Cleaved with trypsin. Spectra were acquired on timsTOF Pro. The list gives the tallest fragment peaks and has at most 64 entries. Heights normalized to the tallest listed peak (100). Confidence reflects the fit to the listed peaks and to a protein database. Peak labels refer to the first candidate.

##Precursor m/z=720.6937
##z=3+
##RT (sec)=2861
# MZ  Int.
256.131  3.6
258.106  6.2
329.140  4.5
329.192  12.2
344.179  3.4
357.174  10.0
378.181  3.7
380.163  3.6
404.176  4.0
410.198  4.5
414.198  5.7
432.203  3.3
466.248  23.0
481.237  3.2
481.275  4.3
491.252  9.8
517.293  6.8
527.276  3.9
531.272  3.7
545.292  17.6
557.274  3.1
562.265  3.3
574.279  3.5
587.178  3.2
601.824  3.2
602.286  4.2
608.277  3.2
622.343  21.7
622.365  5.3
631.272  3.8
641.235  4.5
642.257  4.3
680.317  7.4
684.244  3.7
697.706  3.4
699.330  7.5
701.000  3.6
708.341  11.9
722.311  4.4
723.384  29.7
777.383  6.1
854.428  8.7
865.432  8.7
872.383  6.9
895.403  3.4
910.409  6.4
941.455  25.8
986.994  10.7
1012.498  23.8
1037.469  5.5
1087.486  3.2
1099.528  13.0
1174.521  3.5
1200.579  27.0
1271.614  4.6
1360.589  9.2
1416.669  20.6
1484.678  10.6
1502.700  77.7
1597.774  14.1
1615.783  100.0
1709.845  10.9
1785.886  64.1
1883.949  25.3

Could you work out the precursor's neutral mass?
The neutral mass is 2159.059 Da, from (m/z − 1.00728) × 3.

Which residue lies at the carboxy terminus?
R (arginine).

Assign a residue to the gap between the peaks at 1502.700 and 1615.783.
The residue matching the gap of 113.083 is leucine or isoleucine (L/I), residue mass 113.084.

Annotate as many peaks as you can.
y3 +PGR at 329.192, y4 +H at 466.248, y6 +GV at 622.343, y7 +T at 723.384, y8 +M at 854.428, y9 +S at 941.455, y10 +A at 1012.498, y11 +S at 1099.528, y12 +T at 1200.579, y13 +A at 1271.614, y15++ +GS at 708.341, y16 +S at 1502.700, y17 +I at 1615.783, y19 +GI at 1785.886, b5 at 432.203, b6 +I at 545.292, y15-H2O++ at 699.330, y16-H2O at 1484.678, y17-H2O at 1597.774, b3-H2O at 258.106, b4-H2O at 357.174, b5-H2O at 414.198, b6-H2O at 527.276, a6 at 517.293

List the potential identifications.
TSSVGIISGSATSASMTGVHPGR (confidence 99%)

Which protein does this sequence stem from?
ferroxidase (A0A8C1ZGU5, Cyprinus carpio), residues 279 to 301 (shared; other genes: 12).

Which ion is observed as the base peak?
The signal at m/z 1615.783 corresponds to y17, namely the last 17 residues (ISGSATSASMTGVHPGR), charge 1+.